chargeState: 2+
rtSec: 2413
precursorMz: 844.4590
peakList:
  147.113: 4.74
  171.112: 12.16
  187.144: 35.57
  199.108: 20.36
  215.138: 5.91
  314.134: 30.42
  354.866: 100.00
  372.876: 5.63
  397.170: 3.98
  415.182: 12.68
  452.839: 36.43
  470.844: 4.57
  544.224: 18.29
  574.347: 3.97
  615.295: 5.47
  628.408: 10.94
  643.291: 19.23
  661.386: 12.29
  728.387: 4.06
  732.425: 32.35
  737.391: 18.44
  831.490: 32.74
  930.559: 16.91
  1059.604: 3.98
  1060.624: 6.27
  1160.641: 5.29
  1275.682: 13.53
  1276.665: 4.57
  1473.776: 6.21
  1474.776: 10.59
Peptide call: TLPTDTEVVASTQVVK - 99%
Molecular formula: C73H126N18O27 | Calculated monoisotopic mass: 1686.9040 Da | Error: -0.3 ppm | Intensity explained: 58% | Cleavages seen: 10 of 15 | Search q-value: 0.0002 | Observed mass: 1686.903 Da
Marked peaks: 187.144: a2, 831.490: y8, 732.425: y7, 314.134: int(PTD), 643.291: int(PTDTEV), 737.391: y14²⁺, 544.224: int(PTDTE), 930.559: y9, 1275.682: y12, 415.182: int(PTDT), 661.386: y6, 1474.776: y14 isotope, 1473.776: y14, 215.138: b2, 1160.641: y11, 147.113: y1, 728.387: y14-H2O²⁺, 1059.604: y10, 574.347: y5

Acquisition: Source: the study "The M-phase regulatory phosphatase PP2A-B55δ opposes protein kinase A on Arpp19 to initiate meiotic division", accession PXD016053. This one is from Xenopus laevis. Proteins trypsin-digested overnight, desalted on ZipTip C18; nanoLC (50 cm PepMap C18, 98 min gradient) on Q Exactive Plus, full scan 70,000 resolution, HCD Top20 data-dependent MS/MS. Protease: trypsin. Acquisition instrument: Q Exactive Plus.